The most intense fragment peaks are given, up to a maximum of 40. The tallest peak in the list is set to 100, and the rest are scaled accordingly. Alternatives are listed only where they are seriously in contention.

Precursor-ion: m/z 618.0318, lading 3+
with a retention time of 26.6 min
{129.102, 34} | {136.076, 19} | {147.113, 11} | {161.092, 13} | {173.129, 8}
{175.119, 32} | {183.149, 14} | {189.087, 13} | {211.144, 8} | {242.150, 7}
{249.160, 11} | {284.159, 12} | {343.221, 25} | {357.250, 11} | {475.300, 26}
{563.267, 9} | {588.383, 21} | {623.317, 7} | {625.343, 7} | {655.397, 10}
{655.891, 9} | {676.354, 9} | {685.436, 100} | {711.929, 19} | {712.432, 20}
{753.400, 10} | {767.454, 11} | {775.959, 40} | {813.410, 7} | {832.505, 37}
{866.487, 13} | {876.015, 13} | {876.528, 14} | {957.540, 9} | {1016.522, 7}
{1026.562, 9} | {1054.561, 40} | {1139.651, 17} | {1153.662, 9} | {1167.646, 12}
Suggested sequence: TSLQIRPSGNLPLATKR - very strong
Calculated mass: 1851.0690 Da | Precursor error: +2.4 ppm | Matched intensity: 69% | Taxon: Homo sapiens | Neutral mass: 1851.074 Da | Order not fixed by the main ion series: I5-R6, P7-N10, A14-K16
Peak labels: 175.119: y1 | 475.300: y4 | 588.383: y5 | 685.436: y6 | 343.221: y6++ | 1153.662: y11 | 711.929: y13++ | 775.959: y14++ | 832.505: y15++ | 876.015: y16++ | 189.087: b2 | 1054.561: b10 | 1167.646: b11 | 284.159: b3-H2O | 161.092: a2 | 1026.562: a10 | 1139.651: a11 | 183.149: internal LP-CO | 211.144: internal LP | 242.150: internal LQ | 712.432: y13++ isotope

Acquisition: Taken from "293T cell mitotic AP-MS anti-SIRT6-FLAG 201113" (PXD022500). The sample originates from Homo sapiens. Peptides were produced with trypsin as the protease. The fragmentation method was HCD, and the measurements were made on Q Exactive HF.